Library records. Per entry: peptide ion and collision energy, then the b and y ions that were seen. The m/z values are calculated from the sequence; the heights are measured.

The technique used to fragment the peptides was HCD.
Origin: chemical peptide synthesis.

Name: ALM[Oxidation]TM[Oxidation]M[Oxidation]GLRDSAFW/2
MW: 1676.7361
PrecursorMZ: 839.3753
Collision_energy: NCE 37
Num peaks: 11
185.128 61 b2+
205.097 100 y1+
332.164 28 b3+
352.166 62 y2+
433.212 5 b4+
580.247 4 b5+
781.363 26 y6+
894.447 11 y7+
951.468 41 y8+
1098.504 11 y9+
1346.587 4 y11+

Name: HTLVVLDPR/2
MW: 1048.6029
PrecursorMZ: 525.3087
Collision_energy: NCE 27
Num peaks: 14
175.119 2 y1+
239.114 9 b2+
272.172 100 y2+
352.198 3 b3+
387.199 1 y3+
451.266 7 b4+
500.283 1 y4+
550.335 5 b5+
599.351 2 y5+
663.419 2 b6+
698.420 2 y6+
778.446 39 b7+
811.504 7 y7+
912.551 4 y8+

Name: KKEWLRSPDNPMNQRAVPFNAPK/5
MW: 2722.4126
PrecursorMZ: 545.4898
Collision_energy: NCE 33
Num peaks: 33
129.102 36 b2++
147.113 10 y1+
244.166 46 y2+
257.197 5 b2+
310.184 1 b7+++
315.203 10 y3+
337.187 17 y6++
380.877 2 b9+++
386.240 2 b3+
418.891 5 b10+++
421.256 1 b6++
429.246 12 y4+
451.242 1 b11+++
464.772 1 b7++
490.594 13 y13+++
513.298 1 b8++
564.320 5 y10++
570.812 27 b9++
572.319 2 b4+
576.314 10 y5+
621.341 53 y11++
627.833 100 b10++
651.336 9 b16+++
673.367 27 y6+
676.359 4 b11++
680.346 1 y18+++
684.358 11 b17+++
686.861 14 y12++
735.388 10 y13++
741.880 1 b12++
772.435 1 y7+
843.472 1 y8+
898.449 1 y16++

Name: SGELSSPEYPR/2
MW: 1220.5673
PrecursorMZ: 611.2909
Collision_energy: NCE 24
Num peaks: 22
145.061 12 b2+
175.119 1 y1+
272.172 18 y2+
274.103 68 b3+
331.169 3 y5++
374.685 2 y6++
387.187 26 b4+
418.201 1 y7++
435.235 7 y3+
474.219 13 b5+
474.743 3 y8++
539.264 2 y9++
561.251 8 b6+
564.278 2 y4+
567.775 1 y10++
661.330 80 y5+
748.362 55 y6+
787.347 1 b8+
835.394 100 y7+
948.479 31 y8+
950.410 3 b9+
1077.521 1 y9+

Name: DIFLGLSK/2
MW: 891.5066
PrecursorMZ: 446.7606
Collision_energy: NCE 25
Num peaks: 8
147.113 60 y1+
234.145 100 y2+
347.229 62 y3+
376.187 47 b3+
489.271 18 b4+
546.292 30 b5+
659.376 25 b6+
746.408 13 b7+

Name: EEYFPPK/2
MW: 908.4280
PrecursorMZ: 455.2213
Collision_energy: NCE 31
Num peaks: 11
147.113 6 y1+
244.166 30 y2+
244.647 1 y4++
259.092 5 b2+
326.179 1 y5++
341.218 100 y3+
422.156 1 b3+
488.287 8 y4+
569.224 1 b4+
651.350 4 y5+
780.393 1 y6+